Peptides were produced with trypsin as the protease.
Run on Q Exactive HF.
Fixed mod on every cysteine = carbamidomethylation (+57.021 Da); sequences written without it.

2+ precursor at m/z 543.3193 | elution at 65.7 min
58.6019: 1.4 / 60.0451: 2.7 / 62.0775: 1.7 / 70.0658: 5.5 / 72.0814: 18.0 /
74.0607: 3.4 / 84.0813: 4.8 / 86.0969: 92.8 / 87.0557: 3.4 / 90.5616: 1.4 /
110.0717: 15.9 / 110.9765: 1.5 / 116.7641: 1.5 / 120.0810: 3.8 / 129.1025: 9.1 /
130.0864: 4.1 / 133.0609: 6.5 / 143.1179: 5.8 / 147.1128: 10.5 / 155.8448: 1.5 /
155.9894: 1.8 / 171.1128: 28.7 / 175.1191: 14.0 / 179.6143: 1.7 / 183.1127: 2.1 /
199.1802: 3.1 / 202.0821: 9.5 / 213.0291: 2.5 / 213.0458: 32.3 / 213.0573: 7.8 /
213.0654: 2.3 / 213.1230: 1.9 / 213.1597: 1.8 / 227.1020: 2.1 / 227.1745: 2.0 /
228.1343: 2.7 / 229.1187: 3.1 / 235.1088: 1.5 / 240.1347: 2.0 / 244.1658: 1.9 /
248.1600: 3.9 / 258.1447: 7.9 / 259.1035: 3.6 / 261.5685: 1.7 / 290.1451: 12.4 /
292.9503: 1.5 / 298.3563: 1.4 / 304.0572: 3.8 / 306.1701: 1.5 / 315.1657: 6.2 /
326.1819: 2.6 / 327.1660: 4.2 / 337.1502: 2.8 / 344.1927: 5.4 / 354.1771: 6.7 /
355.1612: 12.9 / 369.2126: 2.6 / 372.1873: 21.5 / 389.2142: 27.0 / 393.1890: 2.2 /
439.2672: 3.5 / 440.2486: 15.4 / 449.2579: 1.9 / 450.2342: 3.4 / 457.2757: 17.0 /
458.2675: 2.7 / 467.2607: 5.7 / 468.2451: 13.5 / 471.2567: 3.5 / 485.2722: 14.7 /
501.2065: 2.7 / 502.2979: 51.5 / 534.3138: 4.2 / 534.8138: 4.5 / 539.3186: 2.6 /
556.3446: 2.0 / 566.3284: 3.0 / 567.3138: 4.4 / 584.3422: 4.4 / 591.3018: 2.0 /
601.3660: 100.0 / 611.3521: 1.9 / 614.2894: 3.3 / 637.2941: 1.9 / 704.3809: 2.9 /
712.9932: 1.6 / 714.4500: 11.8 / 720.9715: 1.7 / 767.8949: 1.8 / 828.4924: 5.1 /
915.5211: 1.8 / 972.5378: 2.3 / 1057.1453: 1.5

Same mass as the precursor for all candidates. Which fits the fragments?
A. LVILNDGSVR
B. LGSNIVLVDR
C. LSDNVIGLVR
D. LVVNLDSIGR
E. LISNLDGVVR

B, that is, LGSNIVLVDR.

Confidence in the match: 99%
What each peak is: {"y5": 601.3660, "imm(L/I)": 86.0969, "y4": 502.2979, "b2": 171.1128, "y3": 389.2142, "b4": 372.1873, "imm(V)": 72.0814, "a5": 457.2757, "b5": 485.2722, "y1": 175.1191, "b5-NH3": 468.2451, "b4-NH3": 355.1612, "y2": 290.1451, "y6": 714.4500, "internal SN": 202.0821, "b3": 258.1447, "b4-H2O": 354.1771, "internal SNI": 315.1657, "a2": 143.1179, "b5-H2O": 467.2607, "a4": 344.1927, "y7": 828.4924, "precursor-H2O++ iso1": 534.8138, "b6": 584.3422, "b6-NH3": 567.3138, "precursor-H2O++": 534.3138, "internal GSN": 259.1035, "imm(N)": 87.0557, "b6-H2O": 566.3284, "y8++": 458.2675, "internal NI": 228.1343, "imm(S)": 60.0451, "y9": 972.5378, "b3-H2O": 240.1347, "a6": 556.3446, "y8-H2O++": 449.2579, "internal IV": 213.1597, "y8": 915.5211}